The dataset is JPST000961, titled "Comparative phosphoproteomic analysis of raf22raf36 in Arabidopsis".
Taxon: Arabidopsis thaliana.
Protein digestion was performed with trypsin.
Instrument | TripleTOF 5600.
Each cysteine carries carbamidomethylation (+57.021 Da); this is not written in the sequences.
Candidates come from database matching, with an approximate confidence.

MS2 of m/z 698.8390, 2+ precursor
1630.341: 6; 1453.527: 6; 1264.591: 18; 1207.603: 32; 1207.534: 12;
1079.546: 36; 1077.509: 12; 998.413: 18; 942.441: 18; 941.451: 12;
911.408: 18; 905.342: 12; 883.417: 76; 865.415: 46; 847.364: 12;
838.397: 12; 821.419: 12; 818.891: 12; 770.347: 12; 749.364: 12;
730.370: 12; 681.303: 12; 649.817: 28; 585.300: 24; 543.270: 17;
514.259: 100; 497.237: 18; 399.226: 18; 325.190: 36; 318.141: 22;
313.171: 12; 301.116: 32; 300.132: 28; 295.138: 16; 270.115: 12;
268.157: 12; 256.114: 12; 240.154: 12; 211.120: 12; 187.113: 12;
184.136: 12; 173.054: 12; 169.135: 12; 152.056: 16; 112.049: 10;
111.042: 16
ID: AIDVSGPDGAPVQGN
Reliability: very high, 99%
Modifications: none | Calculated monoisotopic mass: 1395.6630 Da | Precursor error: +0.3 ppm | Explained intensity: 56% | Backbone bonds with an ion: 7 of 14 | Observed mass: 1395.663 Da | Order taken from the database: A1-V4, P7-G9, P11-V12, G14-N15
Identified fragments: y3 = 318.141, y5 = 514.259, y6 = 585.300, y10 = 911.408, b4 = 399.226, b6 = 543.270, b10 = 883.417, b12 = 1079.546, b13 = 1207.603, y2-NH3 = 173.054, y3-H2O = 300.132, y3-NH3 = 301.116, y5-NH3 = 497.237, b10-H2O = 865.415, int PVQ = 325.190